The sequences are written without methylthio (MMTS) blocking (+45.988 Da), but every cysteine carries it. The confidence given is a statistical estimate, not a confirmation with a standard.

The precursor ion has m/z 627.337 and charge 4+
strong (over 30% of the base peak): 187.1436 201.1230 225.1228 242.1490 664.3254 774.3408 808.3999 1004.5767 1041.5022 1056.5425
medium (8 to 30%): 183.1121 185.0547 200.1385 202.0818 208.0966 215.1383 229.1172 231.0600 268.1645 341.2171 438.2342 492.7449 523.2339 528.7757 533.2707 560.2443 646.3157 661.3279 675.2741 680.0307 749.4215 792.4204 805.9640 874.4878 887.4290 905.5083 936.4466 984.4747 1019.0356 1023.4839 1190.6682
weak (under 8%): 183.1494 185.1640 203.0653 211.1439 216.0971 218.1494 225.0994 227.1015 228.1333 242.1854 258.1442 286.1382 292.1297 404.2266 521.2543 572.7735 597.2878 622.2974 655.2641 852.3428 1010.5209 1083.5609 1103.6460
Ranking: {"LQVESSN[Deamidated]HIGIHSVVIKPEYQK": "high, 95%"}
Modified residues: deamidation on N7 | Theoretical neutral mass: 2505.3227 Da | Explained intensity: 37% | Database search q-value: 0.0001 | Observed mass: 2505.319 Da | Order not shown by the fragments: L1-Q2, S5-N7, G10-H12, P18-E19, Y20-K22
Identified fragments: [(225.12, "b2-17"), (242.15, "b2"), (258.14, "y2-17"), (341.22, "b3"), (438.23, "y3"), (646.32, "y5-18"), (664.33, "y5"), (749.42, "y13(2+)"), (792.42, "y6"), (805.96, "y14(2+)"), (874.49, "y15(2+)"), (905.51, "y7"), (1004.58, "y8"), (1010.52, "y18-17(2+)"), (1019.04, "y18(2+)"), (1083.56, "y19(2+)"), (1103.65, "y9"), (1190.67, "y10")]

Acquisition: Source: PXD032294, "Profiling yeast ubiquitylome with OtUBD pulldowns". The biological source of the sample is Saccharomyces cerevisiae. Experimental condition: material: whole cell lysate, affinity pulldown eluate; medium: YPD; time: mid-exponential phase. The enzyme used for digestion was trypsin. Acquisition was done on Q Exactive.